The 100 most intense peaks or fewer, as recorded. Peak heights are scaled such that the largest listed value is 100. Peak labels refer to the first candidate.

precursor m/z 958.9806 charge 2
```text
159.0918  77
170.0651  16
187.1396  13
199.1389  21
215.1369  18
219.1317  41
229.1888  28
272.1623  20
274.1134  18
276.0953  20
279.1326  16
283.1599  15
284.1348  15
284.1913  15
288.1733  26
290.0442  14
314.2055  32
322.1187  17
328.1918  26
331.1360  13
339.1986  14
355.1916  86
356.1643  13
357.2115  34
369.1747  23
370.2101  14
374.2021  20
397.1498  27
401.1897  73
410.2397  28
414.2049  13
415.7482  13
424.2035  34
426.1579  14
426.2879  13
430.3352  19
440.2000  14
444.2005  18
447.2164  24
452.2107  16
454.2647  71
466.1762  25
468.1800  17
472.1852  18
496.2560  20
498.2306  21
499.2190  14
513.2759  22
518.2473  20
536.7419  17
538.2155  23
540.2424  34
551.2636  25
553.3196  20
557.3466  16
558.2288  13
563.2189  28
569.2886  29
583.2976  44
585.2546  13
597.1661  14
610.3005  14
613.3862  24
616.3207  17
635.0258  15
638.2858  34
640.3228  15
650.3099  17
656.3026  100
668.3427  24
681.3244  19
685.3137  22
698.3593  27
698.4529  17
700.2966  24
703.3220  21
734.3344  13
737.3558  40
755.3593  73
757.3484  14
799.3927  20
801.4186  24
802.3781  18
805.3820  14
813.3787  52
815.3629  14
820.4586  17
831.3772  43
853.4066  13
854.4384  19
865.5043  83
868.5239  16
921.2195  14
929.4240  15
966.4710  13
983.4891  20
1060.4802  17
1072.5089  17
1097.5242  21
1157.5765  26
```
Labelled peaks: immonium W = 159.0918; y2 = 219.1317; y3-H2O = 314.2055; int SAVV = 357.2115; b3 = 401.1897; int PSAVV = 454.2647; b4 = 498.2306; b5 = 585.2546; b6-H2O = 638.2858; b6 = 656.3026; b7-H2O = 737.3558; b7 = 755.3593; b8 = 854.4384; b9 = 983.4891; b11 = 1097.5242
Leading candidate: VDWPSAVVEGGSSGSGLLTV, 0.80
Neutral mass: 1915.947 Da

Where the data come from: Proteins were digested with trypsin. Measurements were performed with impact II as the instrument.